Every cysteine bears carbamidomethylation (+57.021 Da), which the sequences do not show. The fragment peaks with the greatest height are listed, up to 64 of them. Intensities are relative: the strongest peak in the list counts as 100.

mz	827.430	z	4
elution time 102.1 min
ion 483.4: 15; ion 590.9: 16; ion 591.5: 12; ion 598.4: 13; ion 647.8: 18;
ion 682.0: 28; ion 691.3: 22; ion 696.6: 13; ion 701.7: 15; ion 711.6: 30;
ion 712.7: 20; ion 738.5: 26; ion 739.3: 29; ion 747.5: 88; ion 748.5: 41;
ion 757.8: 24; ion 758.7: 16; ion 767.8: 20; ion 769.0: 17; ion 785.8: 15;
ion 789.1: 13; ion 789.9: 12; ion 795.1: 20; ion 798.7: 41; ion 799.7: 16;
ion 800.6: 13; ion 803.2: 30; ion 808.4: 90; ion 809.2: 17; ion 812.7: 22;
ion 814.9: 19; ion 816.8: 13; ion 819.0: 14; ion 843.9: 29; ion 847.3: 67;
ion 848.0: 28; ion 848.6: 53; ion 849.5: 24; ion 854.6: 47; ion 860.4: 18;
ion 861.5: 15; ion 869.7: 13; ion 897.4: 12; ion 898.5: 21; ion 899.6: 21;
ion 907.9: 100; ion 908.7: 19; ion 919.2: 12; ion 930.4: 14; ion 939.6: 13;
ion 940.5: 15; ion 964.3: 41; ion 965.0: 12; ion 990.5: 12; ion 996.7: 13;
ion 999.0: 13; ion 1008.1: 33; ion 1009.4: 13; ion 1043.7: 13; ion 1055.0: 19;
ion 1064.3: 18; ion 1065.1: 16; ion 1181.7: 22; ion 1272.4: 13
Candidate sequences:
1. PAAVTSALSPEGVLSIQATPASAQAQLPS[+79.9663]PPAAK, 0.85
2. another sequence or form, 0.15
Mods: phosphorylation on S29 | Chemical formula: C142H237N38O50P | Calculated mass: 3305.6908 Da | Explained intensity: 33% | Protein's organism: Mus musculus | Observed mass: 3305.691 Da | Order not fixed by the main ion series: P1-A7, P10-V13, L14-S15, T19-Q26, P28-S29, P30-K34
Fragment ions:
y5+ 483.4
b7+ 598.4
b8+ 711.6
y7+ 747.5
y7+ iso1 748.5
b9+ 798.7
b9+ iso1 799.7
y17++ 843.9
b18++ 847.3
y8+ 860.4
y18++ 907.9
y19++ 964.3
y21++ 1064.3

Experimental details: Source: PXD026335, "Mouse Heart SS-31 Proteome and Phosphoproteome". Species: Mus musculus. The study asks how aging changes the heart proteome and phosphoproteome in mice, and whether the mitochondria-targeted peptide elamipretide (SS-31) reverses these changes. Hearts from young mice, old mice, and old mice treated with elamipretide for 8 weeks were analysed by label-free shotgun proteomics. The sample: material: heart; extract: phosphopeptide enrichment (Fe-IMAC); method: LTQ Orbitrap Velos, CID ion trap MS/MS. Digestion was done with trypsin. These are CID spectra. Fragment masses are of low resolution, good to about 0.5 m/z.